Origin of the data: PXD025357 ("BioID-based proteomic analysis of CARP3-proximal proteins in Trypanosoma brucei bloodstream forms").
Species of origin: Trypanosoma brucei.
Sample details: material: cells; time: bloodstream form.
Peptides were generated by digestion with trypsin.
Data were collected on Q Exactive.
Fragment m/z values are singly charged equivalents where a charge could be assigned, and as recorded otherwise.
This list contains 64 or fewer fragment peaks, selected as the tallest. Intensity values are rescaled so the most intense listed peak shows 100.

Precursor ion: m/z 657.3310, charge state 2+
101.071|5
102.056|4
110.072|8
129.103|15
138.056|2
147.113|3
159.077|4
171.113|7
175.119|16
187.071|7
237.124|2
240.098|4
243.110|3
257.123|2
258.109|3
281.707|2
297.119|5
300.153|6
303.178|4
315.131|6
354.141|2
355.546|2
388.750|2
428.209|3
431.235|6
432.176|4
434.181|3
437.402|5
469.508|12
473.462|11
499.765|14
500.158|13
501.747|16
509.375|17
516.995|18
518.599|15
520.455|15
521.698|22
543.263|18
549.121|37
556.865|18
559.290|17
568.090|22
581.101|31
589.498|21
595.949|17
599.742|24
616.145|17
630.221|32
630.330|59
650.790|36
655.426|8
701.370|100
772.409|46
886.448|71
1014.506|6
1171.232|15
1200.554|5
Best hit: IGEQNAAAQQQR (0.99)
Monoisotopic mass: 1312.6484 Da; Error: -0.7 ppm; Taxon: Trypanosoma brucei
Peak identities:
101.071|5 "Q immonium"
102.056|4 "E immonium"
110.072|8 "?"
129.103|15 "?"
138.056|2 "?"
147.113|3 "?"
159.077|4 "?"
171.113|7 "b2"
175.119|16 "y1"
187.071|7 "?"
237.124|2 "?"
240.098|4 "?"
243.110|3 "?"
257.123|2 "int(NAA)"
258.109|3 "?"
281.707|2 "?"
297.119|5 "int(GEQ-H2O)"
300.153|6 "b3"
303.178|4 "y2"
315.131|6 "int(GEQ)"
354.141|2 "?"
355.546|2 "?"
388.750|2 "?"
428.209|3 "b4"
431.235|6 "y3"
432.176|4 "?"
434.181|3 "?"
437.402|5 "?"
469.508|12 "?"
473.462|11 "?"
499.765|14 "?"
500.158|13 "?"
501.747|16 "?"
509.375|17 "?"
516.995|18 "?"
518.599|15 "?"
520.455|15 "?"
521.698|22 "?"
543.263|18 "?"
549.121|37 "?"
556.865|18 "?"
559.290|17 "y4"
568.090|22 "?"
581.101|31 "?"
589.498|21 "?"
595.949|17 "?"
599.742|24 "?"
616.145|17 "?"
630.221|32 "?"
630.330|59 "y5"
650.790|36 "?"
655.426|8 "?"
701.370|100 "y6"
772.409|46 "y7"
886.448|71 "y8"
1014.506|6 "y9"
1171.232|15 "?"
1200.554|5 "y11"